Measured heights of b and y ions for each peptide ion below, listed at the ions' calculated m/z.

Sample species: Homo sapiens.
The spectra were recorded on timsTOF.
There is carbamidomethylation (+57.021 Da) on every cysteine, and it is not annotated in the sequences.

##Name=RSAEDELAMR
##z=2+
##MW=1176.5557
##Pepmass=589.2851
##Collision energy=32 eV
m/z	I	annotation
377.197	421	y3
490.281	526	y4
559.247	221	b5
619.323	999	y5
688.290	210	b6
801.374	326	b7
863.393	95	y7
872.411	95	b8
934.430	315	y8
1003.451	894	b9
1021.462	410	y9

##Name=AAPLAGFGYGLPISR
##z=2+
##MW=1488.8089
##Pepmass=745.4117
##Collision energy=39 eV
m/z	I	annotation
240.134	848	b3
353.218	871	b4
424.255	337	b5
472.288	581	y4
481.277	674	b6
585.372	627	y5
642.393	743	y6
685.367	523	b8
805.457	314	y7
848.430	964	b9
862.478	569	y8
1009.547	372	y9
1018.536	558	b11
1066.568	999	y10
1137.605	987	y11
1347.742	813	y13

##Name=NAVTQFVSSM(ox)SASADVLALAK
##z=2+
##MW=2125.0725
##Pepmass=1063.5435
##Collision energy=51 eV
m/z	I	annotation
285.156	649	b3
331.234	999	y3
386.203	849	b4
402.271	450	y4
514.262	649	b5
515.355	859	y5
614.424	999	y6
661.330	569	b6
729.451	559	y7
760.399	629	b7
847.431	300	b8
887.520	430	y9
958.557	539	y10
1045.589	999	y11
1192.624	410	y12
1239.567	100	b12
1279.656	430	y13
1612.825	729	y16

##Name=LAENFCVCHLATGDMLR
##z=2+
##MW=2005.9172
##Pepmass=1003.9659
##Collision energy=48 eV
m/z	I	annotation
185.128	338	b2
419.243	593	y3
428.214	245	b4
575.282	364	b5
591.292	603	y5
692.340	770	y6
735.313	515	b6
763.377	999	y7
834.381	172	b7
876.461	759	y8
994.412	338	b8
1013.520	302	y9
1131.471	187	b9
1173.550	463	y10
1244.555	338	b10
1272.619	281	y11
1315.592	120	b11
1432.649	68	y12
1579.718	52	y13

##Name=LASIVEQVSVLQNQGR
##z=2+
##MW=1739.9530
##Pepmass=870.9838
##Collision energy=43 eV
m/z	I	annotation
232.140	88	y2
272.160	279	b3
360.199	570	y3
385.245	416	b4
474.242	429	y4
484.313	305	b5
602.300	999	y5
613.356	323	b6
715.385	605	y6
741.414	146	b7
814.453	212	y7
840.483	252	b8
901.485	495	y8
927.515	217	b9
1000.553	782	y9
1128.612	561	y10
1257.655	164	y11
1267.726	345	b12
1356.723	40	y12
1566.849	44	b15

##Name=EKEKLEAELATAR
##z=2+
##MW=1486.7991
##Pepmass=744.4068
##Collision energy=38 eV
m/z	I	annotation
258.145	999	b2
347.204	214	y3
387.187	581	b3
418.241	632	y4
515.282	550	b4
531.325	795	y5
628.366	622	b5
660.367	632	y6
731.405	877	y7
757.409	652	b6
828.446	255	b7
860.447	918	y8
973.531	642	y9
1070.573	459	b9
1101.626	377	y10
1230.669	418	y11
1242.658	571	b11

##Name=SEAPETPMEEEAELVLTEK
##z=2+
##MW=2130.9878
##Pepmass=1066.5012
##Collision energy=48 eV
m/z	I	annotation
377.203	999	y3
385.172	420	b4
490.287	659	y4
514.214	899	b5
589.356	559	y5
615.262	549	b6
702.440	849	y6
712.315	509	b7
831.482	909	y7
972.398	519	b9
1031.562	490	y9
1430.563	539	b13
1517.740	400	y13

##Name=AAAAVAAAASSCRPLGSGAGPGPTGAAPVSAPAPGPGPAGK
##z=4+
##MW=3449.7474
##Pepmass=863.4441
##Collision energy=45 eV
m/z	I	annotation
285.156	328	b4
424.735	999	y10++
455.261	328	b6
460.253	394	y11++
526.298	348	y6
601.830	232	y14++
628.314	338	b14++
637.349	358	y15++
668.373	141	b9
680.373	116	y8
751.410	338	y9
755.405	222	b10
848.462	146	y10
849.423	313	b20++
1006.532	262	y12
1054.021	318	b25++
1158.568	192	b13
1202.653	323	y14

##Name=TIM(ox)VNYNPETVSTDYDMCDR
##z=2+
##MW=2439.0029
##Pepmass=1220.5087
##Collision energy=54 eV
m/z	I	annotation
362.174	796	b3
461.243	406	b4
581.217	702	y4
696.244	999	y5
738.349	640	b6
852.392	921	b7
859.307	578	y6
949.445	734	b8
1075.382	562	y8
1078.487	687	b9
1162.414	983	y9
1362.530	890	y11
1588.625	359	y13

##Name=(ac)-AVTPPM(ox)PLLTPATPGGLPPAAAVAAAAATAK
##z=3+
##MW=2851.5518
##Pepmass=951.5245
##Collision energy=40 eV
m/z	I	annotation
390.235	324	y4
590.838	999	y14++
603.346	173	y7
647.380	316	y15++
674.383	138	y8
752.928	445	y18++
773.452	337	y9
803.452	234	y19++
844.489	307	y10
915.526	143	y11
978.533	99	b9
1083.616	346	y13
1180.668	320	y14

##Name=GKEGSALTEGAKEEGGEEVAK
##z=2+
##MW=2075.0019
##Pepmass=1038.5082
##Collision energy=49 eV
m/z	I	annotation
643.341	702	b7
689.346	609	y7
744.389	421	b8
873.431	640	b9
947.432	937	y9
1258.627	999	b13
1433.675	734	y14

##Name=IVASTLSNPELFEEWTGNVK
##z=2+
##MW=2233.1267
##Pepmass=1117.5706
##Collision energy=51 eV
m/z	I	annotation
246.181	528	y2
284.197	316	b3
360.224	316	y3
371.229	368	b4
417.246	424	y4
472.277	636	b5
518.293	826	y5
585.361	999	b6
672.393	234	b7
704.373	281	y6
786.436	675	b8
833.415	432	y7
883.488	82	b9
962.458	268	y8
1012.531	169	b10
1109.526	355	y9
1125.615	264	b11
1222.610	424	y10
1272.683	151	b12
1351.653	208	y11
1448.706	389	y12
1562.749	121	y13
1649.781	190	y14